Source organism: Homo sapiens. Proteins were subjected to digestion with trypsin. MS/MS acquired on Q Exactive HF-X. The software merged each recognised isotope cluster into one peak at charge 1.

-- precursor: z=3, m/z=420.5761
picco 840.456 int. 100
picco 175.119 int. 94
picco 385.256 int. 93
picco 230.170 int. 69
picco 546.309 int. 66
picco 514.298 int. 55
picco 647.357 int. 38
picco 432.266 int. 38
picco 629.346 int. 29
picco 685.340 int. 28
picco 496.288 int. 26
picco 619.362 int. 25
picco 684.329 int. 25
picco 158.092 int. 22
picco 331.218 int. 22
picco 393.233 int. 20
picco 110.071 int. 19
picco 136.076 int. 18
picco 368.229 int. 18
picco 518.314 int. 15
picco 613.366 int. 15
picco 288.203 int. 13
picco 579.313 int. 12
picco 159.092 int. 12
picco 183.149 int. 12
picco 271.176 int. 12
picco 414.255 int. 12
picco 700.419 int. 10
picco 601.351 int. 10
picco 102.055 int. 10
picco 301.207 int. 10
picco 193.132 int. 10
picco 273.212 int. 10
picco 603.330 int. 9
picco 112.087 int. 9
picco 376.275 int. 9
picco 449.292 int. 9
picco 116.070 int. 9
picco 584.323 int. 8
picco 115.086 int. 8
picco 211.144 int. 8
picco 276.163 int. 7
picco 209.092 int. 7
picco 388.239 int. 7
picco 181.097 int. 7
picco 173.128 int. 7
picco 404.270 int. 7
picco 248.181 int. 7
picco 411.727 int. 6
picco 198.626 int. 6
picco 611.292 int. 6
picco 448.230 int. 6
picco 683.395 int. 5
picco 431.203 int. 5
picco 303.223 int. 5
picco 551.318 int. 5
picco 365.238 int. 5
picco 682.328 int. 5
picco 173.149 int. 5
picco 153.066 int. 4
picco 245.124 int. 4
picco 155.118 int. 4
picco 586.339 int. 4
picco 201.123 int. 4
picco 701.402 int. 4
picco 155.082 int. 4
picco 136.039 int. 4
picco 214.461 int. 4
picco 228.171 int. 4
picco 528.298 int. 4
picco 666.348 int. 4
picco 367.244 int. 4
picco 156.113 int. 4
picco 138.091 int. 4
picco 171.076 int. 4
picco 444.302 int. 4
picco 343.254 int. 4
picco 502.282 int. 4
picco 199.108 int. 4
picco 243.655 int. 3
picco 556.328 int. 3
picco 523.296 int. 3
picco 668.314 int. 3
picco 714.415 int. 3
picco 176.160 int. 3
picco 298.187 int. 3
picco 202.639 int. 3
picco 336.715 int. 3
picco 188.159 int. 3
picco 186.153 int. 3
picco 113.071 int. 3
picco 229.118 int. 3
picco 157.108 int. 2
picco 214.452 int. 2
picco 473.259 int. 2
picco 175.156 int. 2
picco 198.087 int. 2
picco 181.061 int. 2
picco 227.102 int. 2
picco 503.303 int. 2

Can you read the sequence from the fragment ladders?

Precursor m/z = 420.5761, charge = 3+, neutral mass = 1258.706 Da.

y ladder from the C-terminus, baseline water + proton = 19.018:
y1 175.119: +156.101 = R
y2 288.203: +113.084 = L/I
y3 385.256: +97.053 = P
y4 514.298: +129.042 = E
y5 613.366: +99.068 = V
y6 714.415: +101.049 = T
Gap between the last y ion and the whole peptide (MH+): 545.30 = a gap, perhaps C(+57.02) + R, after taking off the terminal +229.16

b series, read from the N-terminus, starting from a proton (1.007):
b1 331.218: +330.211 = T with the terminal +229.16
b2 432.266: +101.048 = T
b3 546.309: +114.043 = N
b4 647.357: +101.048 = T

Record: peptide [TMT6plex]-TTNTVEPLR, matched; mass 1258.708 Da, calculated. Telling L from I takes more than these masses.

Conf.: near certain
Fragment ions: y1 (175.119), y2 (288.203), y3 (385.256), y3++ (193.132), y4 (514.298), y5 (613.366), y6 (714.415), b1 (331.218), b2 (432.266), b3 (546.309), b4 (647.357), y1-H2O (157.108), y1-NH3 (158.092), y2-NH3 (271.176), y3-H2O (367.244), y3-NH3 (368.229), y4-H2O (496.288), b2-H2O (414.255), b3-H2O (528.298), b4-H2O (629.346), a1 (303.223), a2 (404.270), a3 (518.314), a4 (619.362), TV-CO internal (173.128), PL-CO internal (183.149), EP-CO internal (199.108), TV internal (201.123), EP-H2O internal (209.092), PL internal (211.144), EP internal (227.102), VE internal (229.118), E immonium (102.055), R-NH3 immonium (112.087), intact tag (230.170)